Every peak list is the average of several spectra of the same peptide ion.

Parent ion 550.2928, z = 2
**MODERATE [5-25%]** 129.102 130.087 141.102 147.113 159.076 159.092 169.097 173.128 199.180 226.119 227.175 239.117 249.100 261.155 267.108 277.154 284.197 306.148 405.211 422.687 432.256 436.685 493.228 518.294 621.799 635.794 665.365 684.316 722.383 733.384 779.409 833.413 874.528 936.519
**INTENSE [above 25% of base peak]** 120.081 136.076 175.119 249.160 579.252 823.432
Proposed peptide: YITGFITER (prob. 99%)
Modifications: none
Molecular formula: C51H78N12O15
Share of listed intensity explained: 60%
Cleavages seen: 7 of 8
Identified fragments:
- 120.081: immonium F
- 136.076: immonium Y
- 159.076: int TG
- 175.119: y(1)
- 249.160: a(2)
- 261.155: int FI
- 277.154: b(2)
- 306.148: int TGF
- 405.211: y(3)
- 518.294: y(4)
- 665.365: y(5)
- 722.383: y(6)
- 823.432: y(7)
- 936.519: y(8)

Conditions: Sample: Escherichia coli. The fragmentation method was HCD.